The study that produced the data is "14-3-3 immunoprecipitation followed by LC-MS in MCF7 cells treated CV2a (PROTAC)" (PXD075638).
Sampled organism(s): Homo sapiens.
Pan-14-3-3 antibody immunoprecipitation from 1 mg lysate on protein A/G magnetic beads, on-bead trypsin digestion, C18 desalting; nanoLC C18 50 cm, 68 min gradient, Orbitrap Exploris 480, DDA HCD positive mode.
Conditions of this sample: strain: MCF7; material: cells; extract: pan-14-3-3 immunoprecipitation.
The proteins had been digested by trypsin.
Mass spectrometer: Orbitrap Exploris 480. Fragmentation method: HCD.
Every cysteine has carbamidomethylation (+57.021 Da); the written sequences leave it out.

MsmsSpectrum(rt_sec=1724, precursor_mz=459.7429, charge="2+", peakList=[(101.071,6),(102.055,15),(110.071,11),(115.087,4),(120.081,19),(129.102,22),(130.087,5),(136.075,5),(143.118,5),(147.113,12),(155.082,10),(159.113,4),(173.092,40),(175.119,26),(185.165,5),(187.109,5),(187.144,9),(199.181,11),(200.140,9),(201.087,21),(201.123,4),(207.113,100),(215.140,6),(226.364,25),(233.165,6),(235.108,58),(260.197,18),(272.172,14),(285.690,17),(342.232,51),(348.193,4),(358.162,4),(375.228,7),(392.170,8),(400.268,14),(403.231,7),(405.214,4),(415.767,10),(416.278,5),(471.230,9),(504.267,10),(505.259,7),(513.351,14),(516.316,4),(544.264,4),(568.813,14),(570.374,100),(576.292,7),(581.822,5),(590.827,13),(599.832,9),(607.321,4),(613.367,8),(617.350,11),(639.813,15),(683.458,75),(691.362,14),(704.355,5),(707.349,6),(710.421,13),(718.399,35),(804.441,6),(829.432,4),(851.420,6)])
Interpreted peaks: 173.092 a2; 718.399 y6; 129.102 y1-H2O; 201.087 b2; 260.197 y2; 102.055 Imm-E; 147.113 y1; 617.350 y5; 504.267 y4; 375.228 y3; 130.087 y1-NH3; 544.264 b5; 829.432 y7-H2O
Top candidate: AETLEDLK (prob. 99%)
Modifications: none; Elemental formula: C39H67N9O16; Mass error: +0.7 ppm; Bonds covered: 6 of 7; Protein match: Dynamin-binding protein (DNMBP, Q6XZF7); Residues: 729-736; Residues whose order the peaks leave open: A1-E2